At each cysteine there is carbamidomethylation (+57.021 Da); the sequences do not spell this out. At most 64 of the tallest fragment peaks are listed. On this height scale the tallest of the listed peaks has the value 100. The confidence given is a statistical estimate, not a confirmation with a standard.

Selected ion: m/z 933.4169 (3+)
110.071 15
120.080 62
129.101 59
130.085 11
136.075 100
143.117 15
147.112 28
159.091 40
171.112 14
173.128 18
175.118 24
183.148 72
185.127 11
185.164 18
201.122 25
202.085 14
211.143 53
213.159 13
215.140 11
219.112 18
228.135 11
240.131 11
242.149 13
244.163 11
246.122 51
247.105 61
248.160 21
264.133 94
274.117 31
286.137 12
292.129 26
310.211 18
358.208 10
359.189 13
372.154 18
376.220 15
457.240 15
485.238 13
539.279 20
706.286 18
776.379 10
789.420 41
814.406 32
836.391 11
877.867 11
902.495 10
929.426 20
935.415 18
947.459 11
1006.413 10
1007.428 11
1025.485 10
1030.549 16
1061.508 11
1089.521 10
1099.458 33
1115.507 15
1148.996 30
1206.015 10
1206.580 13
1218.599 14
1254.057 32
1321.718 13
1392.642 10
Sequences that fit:
#1 QYPIVSIEDGLDESDWDGFAYQTK, carrying a sodium ion in place of a proton (+21.982 Da) at an undetermined site (prob. 40%)
Assignments:
110.071 15 ?
120.080 62 imm(F)
129.101 59 y1-H2O
130.085 11 y1-NH3
136.075 100 imm(Y)
143.117 15 internal-GL-CO
147.112 28 y1
159.091 40 imm(W)
171.112 14 internal-GL
173.128 18 internal-SI-CO
175.118 24 ?
183.148 72 internal-PI-CO
185.127 11 ?
185.164 18 internal-IV-CO
201.122 25 internal-SI
202.085 14 ?
211.143 53 internal-PI
213.159 13 internal-IV
215.140 11 ?
219.112 18 internal-FA
228.135 11 ?
240.131 11 ?
242.149 13 ?
244.163 11 ?
246.122 51 ?
247.105 61 ?
248.160 21 y2
264.133 94 a2
274.117 31 b2-H2O
286.137 12 internal-DGL
292.129 26 b2
310.211 18 internal-PIV
358.208 10 y3-H2O
359.189 13 y3-NH3
372.154 18 b3-NH3
376.220 15 y3
457.240 15 ?
485.238 13 b4-NH3
539.279 20 y4
706.286 18 ?
776.379 10 ?
789.420 41 ?
814.406 32 y7
836.391 11 ?
877.867 11 ?
902.495 10 ?
929.426 20 y8
935.415 18 ?
947.459 11 ?
1006.413 10 ?
1007.428 11 ?
1025.485 10 ?
1030.549 16 ?
1061.508 11 ?
1089.521 10 ?
1099.458 33 y19++
1115.507 15 y9
1148.996 30 y20++
1206.015 10 ?
1206.580 13 ?
1218.599 14 ?
1254.057 32 y22++
1321.718 13 ?
1392.642 10 ?

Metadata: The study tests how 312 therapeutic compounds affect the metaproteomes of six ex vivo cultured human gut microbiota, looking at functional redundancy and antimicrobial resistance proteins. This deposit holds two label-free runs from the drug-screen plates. Experimental condition: organism: human gut metagenome; material: feces (ex vivo cultured gut microbiota). Cleaved with trypsin. Mass spectrometer Orbitrap Exploris 480, fragmentation HCD.